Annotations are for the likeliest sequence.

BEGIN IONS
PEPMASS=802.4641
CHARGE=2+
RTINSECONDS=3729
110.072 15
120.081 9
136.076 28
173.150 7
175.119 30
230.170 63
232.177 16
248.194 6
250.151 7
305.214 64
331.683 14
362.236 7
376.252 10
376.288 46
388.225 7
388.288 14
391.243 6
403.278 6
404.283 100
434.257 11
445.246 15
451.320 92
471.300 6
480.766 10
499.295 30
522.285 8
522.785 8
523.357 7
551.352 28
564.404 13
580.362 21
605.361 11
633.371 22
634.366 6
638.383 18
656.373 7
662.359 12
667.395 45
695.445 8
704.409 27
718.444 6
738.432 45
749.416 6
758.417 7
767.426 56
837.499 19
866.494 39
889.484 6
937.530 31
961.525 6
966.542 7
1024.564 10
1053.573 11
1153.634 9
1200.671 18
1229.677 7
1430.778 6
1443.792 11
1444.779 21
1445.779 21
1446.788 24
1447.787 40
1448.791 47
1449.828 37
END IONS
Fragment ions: 120.08 is immonium F, 305.21 is cleaved tag, 376.29 is a1, 404.28 is b1, 451.32 is y1, 523.36 is a2, 551.35 is b2, 580.36 is y2, 638.38 is b3, 667.40 is y3, 738.43 is y4, 749.42 is b4-H2O, 767.43 is b4, 837.50 is y5, 866.49 is b5, 937.53 is b6, 966.54 is y6, 1024.56 is b7, 1053.57 is y7
Proposed peptides:
1. [TMTpro]-VFSEVASEK[TMTpro] [confident]
Mods: a TMTpro tag on the N-terminus and a TMTpro tag on K9; Calculated monoisotopic mass: 1602.9114 Da; Error: +1.4 ppm; Explained intensity: 48%; Bond coverage: 8 of 8; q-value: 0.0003; Residues the ladder does not order: none

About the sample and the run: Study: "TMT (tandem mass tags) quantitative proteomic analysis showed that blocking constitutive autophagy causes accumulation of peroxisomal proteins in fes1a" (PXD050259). The material is from Arabidopsis thaliana. Sample conditions: material: seedlings; medium: MS solid medium. The enzyme used for digestion was trypsin. Mass spectrometer Q Exactive HF, fragmentation HCD.